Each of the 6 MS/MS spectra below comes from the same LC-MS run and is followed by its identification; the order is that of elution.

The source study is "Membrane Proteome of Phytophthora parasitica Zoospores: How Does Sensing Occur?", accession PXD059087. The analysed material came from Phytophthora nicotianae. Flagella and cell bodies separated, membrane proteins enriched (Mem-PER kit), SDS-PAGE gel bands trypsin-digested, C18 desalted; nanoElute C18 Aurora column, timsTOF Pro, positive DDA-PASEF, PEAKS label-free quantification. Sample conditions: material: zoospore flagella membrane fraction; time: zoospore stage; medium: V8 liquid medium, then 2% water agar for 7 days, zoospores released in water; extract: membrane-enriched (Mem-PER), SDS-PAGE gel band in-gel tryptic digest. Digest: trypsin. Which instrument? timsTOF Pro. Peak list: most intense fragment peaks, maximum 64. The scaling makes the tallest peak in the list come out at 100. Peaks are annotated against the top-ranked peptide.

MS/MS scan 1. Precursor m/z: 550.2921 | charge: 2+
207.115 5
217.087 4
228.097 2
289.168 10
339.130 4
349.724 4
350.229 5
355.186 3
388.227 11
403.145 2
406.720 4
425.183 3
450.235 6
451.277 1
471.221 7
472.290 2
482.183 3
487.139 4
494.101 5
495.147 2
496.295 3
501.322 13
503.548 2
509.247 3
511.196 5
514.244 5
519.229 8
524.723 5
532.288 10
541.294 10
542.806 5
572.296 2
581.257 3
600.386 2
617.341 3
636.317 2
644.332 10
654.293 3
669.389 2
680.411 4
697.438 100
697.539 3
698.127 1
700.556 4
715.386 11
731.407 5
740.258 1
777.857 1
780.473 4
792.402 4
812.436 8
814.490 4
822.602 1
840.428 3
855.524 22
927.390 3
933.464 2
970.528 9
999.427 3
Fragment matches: 388.227: y3 +VNR, 501.322: y4 +I, 600.386: y5 +V, 697.438: y6 +P, 970.528: y9 +DGT, 403.145: b4, 680.411: y6-NH3, 780.473: y7-H2O, 482.183: b5-H2O, 581.257: b6-H2O, 541.294: parent-H2O++
Likeliest peptide: EDGTPVIVNR [secure, 99%]
Molecular formula: C46H78N14O17
Precursor mass error: +2.5 ppm
Matched intensity: 43%
Cleavages seen: 5 of 9

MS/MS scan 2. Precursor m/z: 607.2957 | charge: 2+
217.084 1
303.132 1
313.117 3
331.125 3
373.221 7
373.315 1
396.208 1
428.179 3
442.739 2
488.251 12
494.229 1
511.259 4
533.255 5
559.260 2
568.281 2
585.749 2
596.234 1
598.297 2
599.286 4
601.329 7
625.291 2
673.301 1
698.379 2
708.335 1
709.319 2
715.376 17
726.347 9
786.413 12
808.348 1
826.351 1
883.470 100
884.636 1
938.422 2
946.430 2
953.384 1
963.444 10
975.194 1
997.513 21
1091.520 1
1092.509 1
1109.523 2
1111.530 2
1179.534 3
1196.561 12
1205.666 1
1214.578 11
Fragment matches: 373.221: y3 +PTR, 488.251: y4 +D, 601.329: y5 +L, 715.376: y6 +N, 786.413: y7 +A, 883.470: y8 +P, 997.513: y9 +N, 217.084: b2 +DT, 331.125: b3 +N, 428.179: b4 +P, 726.347: b7 +ANL, 938.422: b9 +DP, 313.117: b3-H2O, 596.234: b6-NH3, 708.335: b7-H2O, 709.319: b7-NH3, 303.132: a3, 598.297: parent-H2O++
Likeliest peptide: DTNPANLDPTR [secure, 99%]
Molecular formula: C49H80N16O20
Precursor mass error: +2.8 ppm
Matched intensity: 71%
Cleavages seen: 8 of 10

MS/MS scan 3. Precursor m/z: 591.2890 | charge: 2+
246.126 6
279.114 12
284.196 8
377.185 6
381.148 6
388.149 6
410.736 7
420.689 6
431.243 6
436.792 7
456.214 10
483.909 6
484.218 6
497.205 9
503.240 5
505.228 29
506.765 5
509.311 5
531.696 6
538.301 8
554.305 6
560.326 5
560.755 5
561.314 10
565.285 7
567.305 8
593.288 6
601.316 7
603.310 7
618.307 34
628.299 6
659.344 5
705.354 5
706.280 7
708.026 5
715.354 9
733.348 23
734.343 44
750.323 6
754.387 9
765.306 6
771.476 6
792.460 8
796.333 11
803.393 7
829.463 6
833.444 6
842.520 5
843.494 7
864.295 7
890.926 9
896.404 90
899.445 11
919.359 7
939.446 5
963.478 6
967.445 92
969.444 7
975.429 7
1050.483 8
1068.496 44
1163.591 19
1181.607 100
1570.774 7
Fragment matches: 505.228: y5, 618.307: y6 +I, 733.348: y7 +D, 896.404: y8 +Y, 967.445: y9 +A, 484.218: y9++, 1068.496: y10 +T, 1050.483: y10-H2O, 659.344: b6-H2O
Likeliest peptide: LTAYDIGEDGK [secure, 99%]
Molecular formula: C51H80N12O20
Precursor mass error: +1.9 ppm
Matched intensity: 39%
Cleavages seen: 6 of 10

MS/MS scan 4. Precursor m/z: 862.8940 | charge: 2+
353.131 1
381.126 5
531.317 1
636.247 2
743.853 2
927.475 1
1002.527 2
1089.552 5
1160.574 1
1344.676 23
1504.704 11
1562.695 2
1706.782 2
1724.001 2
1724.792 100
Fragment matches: 531.317: y5, 1002.527: y9, 1089.552: y10 +S, 1344.676: y13 +PSA, 1504.704: y14 +C(+57.02), 381.126: b3 +YGC(+57.02), 636.247: b6 +PSA, 743.853: y14-H2O++, 353.131: a3, 1724.792: parent
Likeliest peptide: YGC(+57.02)PSASDEQVIEAAK [probable, 90%]
Molecular formula: C72H113N19O28S
Precursor mass error: +0.7 ppm
Matched intensity: 95%
Cleavages seen: 5 of 15

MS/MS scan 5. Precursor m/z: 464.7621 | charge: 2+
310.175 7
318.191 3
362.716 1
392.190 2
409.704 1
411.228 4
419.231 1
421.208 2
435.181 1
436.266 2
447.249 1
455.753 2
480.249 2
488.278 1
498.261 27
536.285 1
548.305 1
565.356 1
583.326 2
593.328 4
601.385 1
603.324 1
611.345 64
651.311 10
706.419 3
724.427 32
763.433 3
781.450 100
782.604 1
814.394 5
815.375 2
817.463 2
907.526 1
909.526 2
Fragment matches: 310.175: y2 +YK, 411.228: y3 +T, 498.261: y4 +S, 611.345: y5 +L, 724.427: y6 +I, 362.716: y6++, 781.450: y7 +G, 480.249: y4-H2O, 593.328: y5-H2O, 706.419: y6-H2O, 763.433: y7-H2O, 455.753: parent-H2O++
Likeliest peptide: FGILSTYK [secure, 99%]
Molecular formula: C45H69N9O12
Precursor mass error: +3.3 ppm
Matched intensity: 84%
Cleavages seen: 6 of 7

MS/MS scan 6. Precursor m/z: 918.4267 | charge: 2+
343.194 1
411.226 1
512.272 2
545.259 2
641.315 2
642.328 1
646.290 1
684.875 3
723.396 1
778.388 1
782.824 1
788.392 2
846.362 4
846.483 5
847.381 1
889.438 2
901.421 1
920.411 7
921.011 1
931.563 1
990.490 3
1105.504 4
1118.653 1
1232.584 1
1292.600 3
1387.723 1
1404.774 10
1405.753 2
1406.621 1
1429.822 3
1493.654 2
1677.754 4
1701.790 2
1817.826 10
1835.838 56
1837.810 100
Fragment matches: 411.226: y3 +YTK, 512.272: y4 +T, 641.315: y5 +E, 788.392: y6 +F, 889.438: y7 +T, 990.490: y8 +T, 1105.504: y9 +D, 646.290: y10++ +W, 1406.621: y11 +D, 1493.654: y12 +S, 1677.754: y14 +LA, 343.194: b4, 545.259: b6 +SD, 846.362: b8 +WD, 1835.838: parent
Likeliest peptide: TGLASDWDTTFETYTK [probable, 90%]
Molecular formula: C82H118N18O30
Precursor mass error: +6.9 ppm
Matched intensity: 36%
Cleavages seen: 11 of 15
Protein's organism: Phytophthora nicotianae